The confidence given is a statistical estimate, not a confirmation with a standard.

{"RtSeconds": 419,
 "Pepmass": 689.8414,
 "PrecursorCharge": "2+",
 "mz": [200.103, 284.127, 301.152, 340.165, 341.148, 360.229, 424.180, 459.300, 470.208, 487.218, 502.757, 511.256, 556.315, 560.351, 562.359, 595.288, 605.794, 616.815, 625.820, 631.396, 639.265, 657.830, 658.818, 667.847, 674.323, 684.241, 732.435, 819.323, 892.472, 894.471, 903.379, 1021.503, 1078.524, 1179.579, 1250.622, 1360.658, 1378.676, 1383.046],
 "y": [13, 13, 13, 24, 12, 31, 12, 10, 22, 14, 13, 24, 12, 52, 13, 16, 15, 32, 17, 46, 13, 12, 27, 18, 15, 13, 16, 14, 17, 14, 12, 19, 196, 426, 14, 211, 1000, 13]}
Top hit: [+57.0215]-AATGEC[+57.0215]TATVGKR - probable, 85% / none of these - outside chance, 15%
Monoisotopic mass: 1377.6671 Da
Explained intensity: 81%
Organism: Homo sapiens
Peak assignments: {"200.103": "b2", "301.152": "b3", "340.165": "b4-H2O", "360.229": "y3", "459.300": "y4", "487.218": "b5", "511.256": "y9^2", "560.351": "y5", "616.815": "y12-H2O^2", "625.820": "y12^2", "631.396": "y6", "732.435": "y7", "819.323": "b8", "892.472": "y8", "1021.503": "y9", "1078.524": "y10", "1179.579": "y11", "1250.622": "y12", "1378.676": "precursor"}

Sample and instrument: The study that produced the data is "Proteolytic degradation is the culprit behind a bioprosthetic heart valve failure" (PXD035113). This one is from Homo sapiens. The proteins were cleaved with trypsin. Instrument of acquisition: maXis.